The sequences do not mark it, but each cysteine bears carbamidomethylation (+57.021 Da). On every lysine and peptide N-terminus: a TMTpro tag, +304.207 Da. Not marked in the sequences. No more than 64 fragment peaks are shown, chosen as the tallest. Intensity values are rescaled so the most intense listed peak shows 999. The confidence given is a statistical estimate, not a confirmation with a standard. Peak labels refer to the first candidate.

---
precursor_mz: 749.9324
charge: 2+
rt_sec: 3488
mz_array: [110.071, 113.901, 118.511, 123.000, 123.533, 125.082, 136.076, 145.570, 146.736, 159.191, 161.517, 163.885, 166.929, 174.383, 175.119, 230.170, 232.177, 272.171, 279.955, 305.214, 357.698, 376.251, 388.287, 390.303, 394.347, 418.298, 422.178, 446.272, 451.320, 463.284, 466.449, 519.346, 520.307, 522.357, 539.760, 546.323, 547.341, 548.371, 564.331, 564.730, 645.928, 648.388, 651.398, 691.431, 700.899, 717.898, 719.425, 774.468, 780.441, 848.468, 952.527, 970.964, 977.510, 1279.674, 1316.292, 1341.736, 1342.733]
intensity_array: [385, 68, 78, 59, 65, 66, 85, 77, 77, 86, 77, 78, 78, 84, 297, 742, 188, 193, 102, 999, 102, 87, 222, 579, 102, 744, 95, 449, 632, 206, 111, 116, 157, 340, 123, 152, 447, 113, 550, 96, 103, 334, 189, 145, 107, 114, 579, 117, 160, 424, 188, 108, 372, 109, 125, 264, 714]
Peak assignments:
451.320: y1
522.357: y2
651.398: y3
780.441: y4
952.527: y6
418.298: b1
547.341: b2
648.388: b3
719.425: b4
848.468: b5
977.510: b6
390.303: a1
519.346: a2
691.431: a4
305.214: cleaved tag
Putative peptide: LETAEEAK (prob. 0.99)
Modified residues: only the fixed ones; Molecular formula: C53[13C]14H113N11[15N]4O22; Calculated mass: 1497.8536 Da; Precursor error: -2.2 ppm; Intensity explained: 46%; Bond coverage: 7 of 7; Measured neutral mass: 1497.850 Da; Termini: one end was not made by the enzyme; Residues whose order the peaks leave open: none

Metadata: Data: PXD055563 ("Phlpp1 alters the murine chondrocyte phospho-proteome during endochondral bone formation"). The sample was taken from Mus musculus. The sample: material: chondrocytes; extract: total protein (unenriched); fraction: 07. Proteins were proteolysed with trypsin. Recorded on Orbitrap Fusion Lumos.